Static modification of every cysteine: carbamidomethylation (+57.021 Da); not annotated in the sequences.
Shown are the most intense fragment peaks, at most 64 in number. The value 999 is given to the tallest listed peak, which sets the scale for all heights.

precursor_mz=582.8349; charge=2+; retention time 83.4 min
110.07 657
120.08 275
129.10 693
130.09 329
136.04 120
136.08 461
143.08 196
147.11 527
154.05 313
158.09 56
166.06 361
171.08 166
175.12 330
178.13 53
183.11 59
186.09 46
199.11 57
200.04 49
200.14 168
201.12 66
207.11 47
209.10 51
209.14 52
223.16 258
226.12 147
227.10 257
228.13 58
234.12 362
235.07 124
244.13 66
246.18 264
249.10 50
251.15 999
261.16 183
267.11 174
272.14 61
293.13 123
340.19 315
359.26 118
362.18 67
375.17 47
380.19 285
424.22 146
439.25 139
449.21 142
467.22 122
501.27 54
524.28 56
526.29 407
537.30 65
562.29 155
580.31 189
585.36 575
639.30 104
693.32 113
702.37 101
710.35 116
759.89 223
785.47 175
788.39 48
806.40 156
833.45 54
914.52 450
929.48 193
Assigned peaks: 147.11 -> y1 +K, 246.18 -> y2 +V, 359.26 -> y3 +I, 585.36 -> y5 +PE, 785.47 -> y7 +SI, 914.52 -> y8 +E, 526.29 -> y9^2+ +H, 251.15 -> b2 +LH, 380.19 -> b3 +E, 467.22 -> b4 +S, 580.31 -> b5 +I, 806.40 -> b7 +PE, 129.10 -> y1-H2O, 130.09 -> y1-NH3, 362.18 -> b3-H2O, 449.21 -> b4-H2O, 562.29 -> b5-H2O, 788.39 -> b7-H2O, 223.16 -> a2, 183.11 -> int. SI-H2O, 199.11 -> int. PE-CO, 201.12 -> int. SI, 227.10 -> int. PE, 249.10 -> int. HE-H2O, 267.11 -> int. HE, 340.19 -> int. IPE, 439.25 -> int. PEIV, 110.07 -> immonium H
Peptide: LHESIPEIVK - 99%
Mods: none
Calculated monoisotopic mass: 1163.6550 Da
Precursor error: +0.2 ppm
Share of listed intensity explained: 60%
Cleavages seen: 8 of 9
Precursor neutral mass: 1163.655 Da
Residues whose order the peaks leave open: P6-E7

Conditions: Metaproteogenomic study of filamentous chemosynthetic microbial biofilms at a shallow-water CO2/H2S gas vent, comparing a young biofilm (grown 4 days on glass slides) with an established filament community on rocks. One sample of each stage was analysed by label-free metaproteomics, with metagenomes used for protein identification. Sample details: organism: microbial mat metagenome (Epsilon- and Gammaproteobacteria); material: filamentous microbial biofilm; setting: shallow-water marine gas vent, about 3 m depth; extract: total protein, Laemmli buffer and urea, in-gel trypsin digest; method: label-free nanoLC-MS/MS, C18, Q Exactive HF, data-dependent acquisition. enzyme=trypsin.